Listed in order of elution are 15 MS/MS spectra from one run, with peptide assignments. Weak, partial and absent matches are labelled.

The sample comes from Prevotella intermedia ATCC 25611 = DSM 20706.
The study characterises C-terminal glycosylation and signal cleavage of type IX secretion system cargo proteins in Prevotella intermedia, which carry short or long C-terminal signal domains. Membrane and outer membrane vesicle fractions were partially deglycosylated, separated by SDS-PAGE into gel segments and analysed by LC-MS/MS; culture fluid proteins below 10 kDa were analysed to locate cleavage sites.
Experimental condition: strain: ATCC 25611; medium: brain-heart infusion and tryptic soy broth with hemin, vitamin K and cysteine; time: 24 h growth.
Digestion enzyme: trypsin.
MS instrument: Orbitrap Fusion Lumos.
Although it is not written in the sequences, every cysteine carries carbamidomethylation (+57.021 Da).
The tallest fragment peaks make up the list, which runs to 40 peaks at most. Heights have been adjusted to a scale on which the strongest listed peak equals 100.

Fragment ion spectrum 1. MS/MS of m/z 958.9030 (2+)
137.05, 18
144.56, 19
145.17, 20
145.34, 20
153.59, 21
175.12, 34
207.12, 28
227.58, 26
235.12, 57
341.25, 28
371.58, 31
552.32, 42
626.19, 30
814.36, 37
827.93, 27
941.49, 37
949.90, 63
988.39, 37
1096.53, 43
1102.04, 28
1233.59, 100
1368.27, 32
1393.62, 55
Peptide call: ECPHCHSENVDYLTR
Assignment confidence: 0.90
Peak annotations: y1 +R 175.12 | y4 +YLT 552.32 | y9 1096.53 | y10 +H 1233.59 | y11 +C 1393.62 | y13(2+) +PH 814.36 | parent-18(2+) 949.90 | int(PH-28) 207.12 | int(PH) 235.12

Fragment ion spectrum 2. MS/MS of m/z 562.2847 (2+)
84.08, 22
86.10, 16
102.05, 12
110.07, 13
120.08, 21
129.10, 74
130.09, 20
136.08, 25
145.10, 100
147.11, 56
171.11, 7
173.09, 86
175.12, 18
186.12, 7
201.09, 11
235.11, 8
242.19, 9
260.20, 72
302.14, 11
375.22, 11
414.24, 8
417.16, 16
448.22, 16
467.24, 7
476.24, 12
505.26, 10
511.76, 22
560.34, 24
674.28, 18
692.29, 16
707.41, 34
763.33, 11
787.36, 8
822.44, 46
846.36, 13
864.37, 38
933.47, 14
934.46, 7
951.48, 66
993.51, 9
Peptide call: TAEDFGKDIK
Assignment confidence: 0.99
Peak annotations: y1 +K 147.11 | y2 +I 260.20 | y3 +D 375.22 | y5 +GK 560.34 | y6 +F 707.41 | y7 +D 822.44 | y8 +E 951.48 | y8(2+) 476.24 | y9(2+) +A 511.76 | b2 +TA 173.09 | b3 +E 302.14 | b4 +D 417.16 | b8 864.37 | y1-18 129.10 | y1-17 130.09 | y2-18 242.19 | y8-18 933.47 | y8-18(2+) 467.24 | b8-18 846.36 | a2 145.10 | int(GK) 186.12 | int(AE) 201.09 | int(GKDI) 414.24 | int(DFGK) 448.22 | immonium K-17 84.08 | immonium L/I 86.10 | immonium E 102.05 | immonium F 120.08

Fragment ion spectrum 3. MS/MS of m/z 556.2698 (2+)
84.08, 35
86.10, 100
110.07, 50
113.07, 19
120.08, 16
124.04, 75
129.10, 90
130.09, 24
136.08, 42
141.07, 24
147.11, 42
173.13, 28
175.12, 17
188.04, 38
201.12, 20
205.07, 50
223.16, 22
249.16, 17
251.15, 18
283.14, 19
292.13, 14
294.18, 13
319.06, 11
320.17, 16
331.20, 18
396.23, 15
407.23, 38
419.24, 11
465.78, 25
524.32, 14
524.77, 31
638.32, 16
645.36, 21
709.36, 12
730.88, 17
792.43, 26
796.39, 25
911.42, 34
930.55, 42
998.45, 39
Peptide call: LSDSATNEFK
Assignment confidence: 0.90
Peak annotations: y1 +K 147.11 | y2 +F 294.18 | y5 +TNE 638.32 | y6 +A 709.36 | y7 +S 796.39 | y8 +D 911.42 | y9 +S 998.45 | b2 +LS 201.12 | y1-18 129.10 | y1-17 130.09 | a2 173.13 | immonium K-17 84.08 | immonium L/I 86.10 | immonium F 120.08

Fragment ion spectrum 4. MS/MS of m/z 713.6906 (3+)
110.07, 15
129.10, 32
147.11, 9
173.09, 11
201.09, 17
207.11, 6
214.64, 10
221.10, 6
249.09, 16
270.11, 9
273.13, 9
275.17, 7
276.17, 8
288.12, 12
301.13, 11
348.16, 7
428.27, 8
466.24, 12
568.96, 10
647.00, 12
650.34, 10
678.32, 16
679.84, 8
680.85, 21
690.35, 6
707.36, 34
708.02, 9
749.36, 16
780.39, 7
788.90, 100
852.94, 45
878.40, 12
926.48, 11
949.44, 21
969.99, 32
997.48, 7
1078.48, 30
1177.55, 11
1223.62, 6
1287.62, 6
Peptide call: AESFKYNSVVSGAQQDRPR
Assignment confidence: 0.90
Peak annotations: y3 +RPR 428.27 | y3(2+) 214.64 | y12(2+) 650.34 | y13(2+) +N 707.36 | y14(2+) +Y 788.90 | y15(2+) +K 852.94 | y16(2+) +F 926.48 | y17(2+) +S 969.99 | y17(3+) 647.00 | b2 +AE 201.09 | b3 +S 288.12 | y9-17 997.48 | y14-17(2+) 780.39 | b3-18 270.11 | a2 173.09 | parent-17(3+) 708.02 | int(FK) 276.17

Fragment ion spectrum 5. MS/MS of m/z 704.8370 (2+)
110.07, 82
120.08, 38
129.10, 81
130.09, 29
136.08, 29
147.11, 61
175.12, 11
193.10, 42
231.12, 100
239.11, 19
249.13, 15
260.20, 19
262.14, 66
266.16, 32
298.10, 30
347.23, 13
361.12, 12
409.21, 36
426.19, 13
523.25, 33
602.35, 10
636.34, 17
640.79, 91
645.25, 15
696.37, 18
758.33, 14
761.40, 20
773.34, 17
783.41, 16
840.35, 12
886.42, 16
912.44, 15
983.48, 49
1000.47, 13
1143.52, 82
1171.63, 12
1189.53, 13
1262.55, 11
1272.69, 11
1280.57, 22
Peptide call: KHCAEFLNFDK
Assignment confidence: 0.99
Peak annotations: y1 +K 147.11 | y2 +D 262.14 | y3 +F 409.21 | y4 +N 523.25 | y5 +L 636.34 | y6 +F 783.41 | y7 +E 912.44 | y8 +A 983.48 | y9 +C 1143.52 | y10 +H 1280.57 | y10(2+) 640.79 | b2 +KH 266.16 | b3 +C 426.19 | b6 +AEF 773.34 | b7 +L 886.42 | b8 +N 1000.47 | b10 +FD 1262.55 | y1-18 129.10 | y1-17 130.09 | b2-17 249.13 | int(HC) 298.10 | int(CAE) 361.12 | immonium H 110.07 | immonium F 120.08

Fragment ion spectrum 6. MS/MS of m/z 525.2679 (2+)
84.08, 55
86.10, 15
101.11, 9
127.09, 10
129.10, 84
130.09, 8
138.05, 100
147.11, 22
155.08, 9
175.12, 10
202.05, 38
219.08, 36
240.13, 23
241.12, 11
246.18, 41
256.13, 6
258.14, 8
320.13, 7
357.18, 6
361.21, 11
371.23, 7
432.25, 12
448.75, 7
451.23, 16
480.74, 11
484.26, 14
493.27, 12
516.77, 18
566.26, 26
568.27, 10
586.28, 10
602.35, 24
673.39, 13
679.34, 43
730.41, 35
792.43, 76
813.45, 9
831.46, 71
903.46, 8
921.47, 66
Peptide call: AM(+15.99)TGAGLADVK
Assignment confidence: 0.99
Peak annotations: y1 +K 147.11 | y2 +V 246.18 | y3 +D 361.21 | y4 +A 432.25 | y6 +GL 602.35 | y7 +A 673.39 | y8 +G 730.41 | y9 +T 831.46 | b2 +AM(+15.99) 219.08 | b3 +T 320.13 | y1-18 129.10 | y1-17 130.09 | y9-18 813.45 | y10-18(2+) 480.74 | b2-64 155.08 | b3-64 256.13 | parent-64(2+) 493.27 | int(GLAD) 357.18 | immonium K-17 84.08 | immonium L/I 86.10 | immonium K 101.11

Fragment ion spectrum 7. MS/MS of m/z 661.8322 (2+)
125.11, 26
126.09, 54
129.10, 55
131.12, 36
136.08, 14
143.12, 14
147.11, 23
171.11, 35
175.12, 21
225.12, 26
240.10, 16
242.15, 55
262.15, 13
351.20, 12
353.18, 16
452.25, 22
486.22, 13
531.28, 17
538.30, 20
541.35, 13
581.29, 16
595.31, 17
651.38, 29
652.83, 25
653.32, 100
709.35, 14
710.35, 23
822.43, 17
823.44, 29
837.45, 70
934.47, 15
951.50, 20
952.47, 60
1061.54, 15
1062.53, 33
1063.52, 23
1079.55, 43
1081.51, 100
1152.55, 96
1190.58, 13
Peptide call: QLEEKFGTENK
Assignment confidence: 0.40
Also possible: QELEKFGTENK (confidence 0.35)
These differ by one swap of neighbours.
Peak annotations (first sequence): y1 +K 147.11 | y7 823.44 | y8 +E 952.47 | y9 +E 1081.51 | b2 +QL 242.15 | y1-18 129.10 | y8-18 934.47 | b2-17 225.12 | b3-18 353.18 | parent-18(2+) 652.83 | parent-17(2+) 653.32
Probably mixed in: LQQQLQETGFK (2+), giving y3 351.20 | y4 452.25 | y5 581.29 | y6 709.35 | y7 822.43

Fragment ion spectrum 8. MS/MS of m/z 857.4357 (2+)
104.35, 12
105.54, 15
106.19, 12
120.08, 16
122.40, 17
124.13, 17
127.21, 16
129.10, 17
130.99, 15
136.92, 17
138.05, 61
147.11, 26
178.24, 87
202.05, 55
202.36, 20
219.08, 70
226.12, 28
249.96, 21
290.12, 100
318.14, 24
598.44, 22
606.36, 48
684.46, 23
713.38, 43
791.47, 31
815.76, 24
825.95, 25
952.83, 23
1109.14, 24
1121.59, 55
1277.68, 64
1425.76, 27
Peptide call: AM(+15.99)AFGVTNDGKFAQIK
Assignment confidence: 0.90
Peak annotations: y1 +K 147.11 | y5 606.36 | y7 +GK 791.47 | y10 +TND 1121.59 | y12 +GV 1277.68 | b2 +AM(+15.99) 219.08 | b3 +A 290.12 | y1-18 129.10 | b3-64 226.12 | immonium F 120.08

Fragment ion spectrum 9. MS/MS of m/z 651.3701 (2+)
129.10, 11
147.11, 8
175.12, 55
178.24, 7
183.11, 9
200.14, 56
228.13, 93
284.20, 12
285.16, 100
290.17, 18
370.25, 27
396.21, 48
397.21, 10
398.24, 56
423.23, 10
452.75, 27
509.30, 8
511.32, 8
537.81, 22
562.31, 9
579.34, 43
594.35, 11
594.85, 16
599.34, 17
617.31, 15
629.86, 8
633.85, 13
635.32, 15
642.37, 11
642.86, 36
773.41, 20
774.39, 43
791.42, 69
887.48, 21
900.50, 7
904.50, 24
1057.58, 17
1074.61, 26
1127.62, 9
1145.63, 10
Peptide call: NLGIIPDTFRR
Assignment confidence: 0.99
Peak annotations: y1 +R 175.12 | y4 +TFR 579.34 | y6 +PD 791.42 | y6(2+) 396.21 | y7 +I 904.50 | y7(2+) 452.75 | y8(2+) +I 509.30 | y9 +G 1074.61 | y9(2+) 537.81 | y10(2+) +L 594.35 | b2 +NL 228.13 | b3 +G 285.16 | b4 +I 398.24 | b5 +I 511.32 | b10 1127.62 | y4-17 562.31 | y6-18 773.41 | y6-17 774.39 | y7-17 887.48 | y9-17 1057.58 | a2 200.14 | a4 370.25 | parent-18(2+) 642.37 | parent-17(2+) 642.86 | int(LGI) 284.20 | int(PDTFR) 617.31

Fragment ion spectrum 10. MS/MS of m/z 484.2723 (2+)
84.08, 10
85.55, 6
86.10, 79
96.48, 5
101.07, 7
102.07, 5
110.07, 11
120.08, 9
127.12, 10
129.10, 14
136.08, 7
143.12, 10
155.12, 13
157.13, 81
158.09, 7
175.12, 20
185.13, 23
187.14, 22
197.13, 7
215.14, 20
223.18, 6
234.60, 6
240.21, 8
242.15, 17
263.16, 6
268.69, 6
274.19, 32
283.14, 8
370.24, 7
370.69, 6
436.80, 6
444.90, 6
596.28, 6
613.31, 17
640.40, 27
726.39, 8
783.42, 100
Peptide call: AIGLQYFR
Assignment confidence: 0.98
Peak annotations: y1 +R 175.12 | y4 +QYF 613.31 | y5 +L 726.39 | y6 +G 783.42 | b2 +AI 185.13 | b3 +G 242.15 | y1-17 158.09 | y4-17 596.28 | a2 157.13 | immonium L/I 86.10 | immonium Q 101.07 | immonium F 120.08 | immonium Y 136.08

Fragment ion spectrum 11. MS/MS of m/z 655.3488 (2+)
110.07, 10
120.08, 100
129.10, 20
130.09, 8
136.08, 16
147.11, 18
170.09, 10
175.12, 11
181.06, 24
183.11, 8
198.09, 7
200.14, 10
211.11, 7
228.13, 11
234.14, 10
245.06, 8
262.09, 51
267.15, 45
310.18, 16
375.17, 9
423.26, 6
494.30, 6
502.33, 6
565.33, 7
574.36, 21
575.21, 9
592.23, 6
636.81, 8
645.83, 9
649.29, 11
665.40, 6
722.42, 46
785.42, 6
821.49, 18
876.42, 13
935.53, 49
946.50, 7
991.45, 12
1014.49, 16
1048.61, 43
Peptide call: NM(+15.99)INVGYLITR
Assignment confidence: 0.99
Peak annotations: y1 +R 175.12 | y4 +LIT 502.33 | y5 +Y 665.40 | y6 +G 722.42 | y7 +V 821.49 | y8 +N 935.53 | y9 +I 1048.61 | b2 +NM(+15.99) 262.09 | b3 +I 375.17 | b2-64 198.09 | b2-17 245.06 | immonium Y 136.08
Probably mixed in: FFDNGYAAIYK (2+), giving y1 147.11 | y2 310.18 | y3 423.26 | y4 494.30 | y5 565.33 | y7 785.42 | y9 1014.49

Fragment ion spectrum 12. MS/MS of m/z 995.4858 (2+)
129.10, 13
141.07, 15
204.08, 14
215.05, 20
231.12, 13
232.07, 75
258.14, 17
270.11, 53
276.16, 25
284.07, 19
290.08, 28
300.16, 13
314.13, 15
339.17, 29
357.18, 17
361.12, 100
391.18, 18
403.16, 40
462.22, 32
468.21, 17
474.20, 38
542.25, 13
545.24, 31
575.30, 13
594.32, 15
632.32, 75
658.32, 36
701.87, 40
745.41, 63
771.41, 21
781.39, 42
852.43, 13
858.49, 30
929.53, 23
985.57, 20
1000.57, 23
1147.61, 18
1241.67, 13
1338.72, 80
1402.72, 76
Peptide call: ACELNPGTM(+15.99)AAIIGLADEK
Assignment confidence: 0.99
Peak annotations: y2 +EK 276.16 | y3 +D 391.18 | y4 +A 462.22 | y5 +L 575.30 | y6 +G 632.32 | y7 +I 745.41 | y8 +I 858.49 | y9 +A 929.53 | y10 +A 1000.57 | y11 +M(+15.99) 1147.61 | y14 +PGT 1402.72 | y14(2+) 701.87 | b2 +AC 232.07 | b3 +E 361.12 | b4 +L 474.20 | y1-18 129.10 | y2-18 258.14 | y13-64 1241.67 | y14-64 1338.72 | a2 204.08 | int(CE) 290.08 | int(LAD) 300.16 | int(ELN-18) 339.17 | int(ELN) 357.18 | int(CEL) 403.16 | int(PGTM(+15.99)AA) 545.24

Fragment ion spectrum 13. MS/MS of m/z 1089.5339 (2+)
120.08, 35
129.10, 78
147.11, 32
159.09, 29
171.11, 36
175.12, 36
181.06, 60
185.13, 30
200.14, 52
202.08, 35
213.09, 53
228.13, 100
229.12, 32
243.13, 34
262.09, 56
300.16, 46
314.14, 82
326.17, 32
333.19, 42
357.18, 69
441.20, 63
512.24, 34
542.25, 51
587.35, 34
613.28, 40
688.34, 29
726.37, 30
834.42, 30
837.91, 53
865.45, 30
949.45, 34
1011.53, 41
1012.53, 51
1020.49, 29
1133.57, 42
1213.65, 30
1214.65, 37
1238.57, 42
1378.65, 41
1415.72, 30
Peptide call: NLELENVKINDADETFWK
Assignment confidence: 0.90
Peak annotations: y1 +K 147.11 | y2 +W 333.19 | y10 1238.57 | b2 +NL 228.13 | b3 +E 357.18 | y1-18 129.10 | a2 200.14 | immonium F 120.08 | immonium W 159.09

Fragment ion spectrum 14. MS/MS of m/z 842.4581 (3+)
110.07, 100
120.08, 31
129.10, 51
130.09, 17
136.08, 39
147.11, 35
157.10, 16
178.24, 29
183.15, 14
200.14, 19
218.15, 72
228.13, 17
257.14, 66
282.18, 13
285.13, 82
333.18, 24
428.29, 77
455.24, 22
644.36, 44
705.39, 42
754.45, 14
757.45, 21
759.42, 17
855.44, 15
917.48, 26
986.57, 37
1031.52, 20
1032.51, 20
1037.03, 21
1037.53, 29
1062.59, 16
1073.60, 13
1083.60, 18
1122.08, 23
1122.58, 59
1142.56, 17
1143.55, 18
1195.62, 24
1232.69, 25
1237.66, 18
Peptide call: IKEIGVNLESLAVQNCISEPLAK
Assignment confidence: 0.90
Peak annotations: y1 +K 147.11 | y2 +A 218.15 | y4 +PL 428.29 | y6 +SE 644.36 | y7 +I 757.45 | y8 +C 917.48 | y9 +N 1031.52 | b7 754.45 | b10 +LES 1083.60 | y1-18 129.10 | y1-17 130.09 | y2-18 200.14 | y10-17 1142.56 | int(PLA) 282.18

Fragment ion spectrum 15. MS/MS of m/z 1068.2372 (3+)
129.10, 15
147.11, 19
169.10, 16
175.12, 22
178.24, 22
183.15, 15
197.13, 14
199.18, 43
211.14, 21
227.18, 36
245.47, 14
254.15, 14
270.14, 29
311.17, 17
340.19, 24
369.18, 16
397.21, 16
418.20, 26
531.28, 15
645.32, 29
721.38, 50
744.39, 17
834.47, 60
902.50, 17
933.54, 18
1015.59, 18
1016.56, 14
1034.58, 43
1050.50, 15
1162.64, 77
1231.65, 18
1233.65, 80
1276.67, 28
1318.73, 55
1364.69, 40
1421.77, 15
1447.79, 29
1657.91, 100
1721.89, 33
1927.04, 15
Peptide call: ILDFGKDLLNM(+15.99)PATPLEGVQTVLSTLSSAR
Assignment confidence: 0.90
Peak annotations: y1 +R 175.12 | y7 721.38 | y8 +L 834.47 | y9 +V 933.54 | y10 +T 1034.58 | y11 +Q 1162.64 | y13 +GV 1318.73 | y14 +E 1447.79 | y16 +PL 1657.91 | y19 +PAT 1927.04 | b2 +IL 227.18 | b8 902.50 | b9 +L 1015.59 | b11 +NM(+15.99) 1276.67 | a2 199.18 | int(PA) 169.10 | int(PL-28) 183.15 | int(PL) 211.14 | int(PAT) 270.14 | int(PLE) 340.19 | int(PLEG) 397.21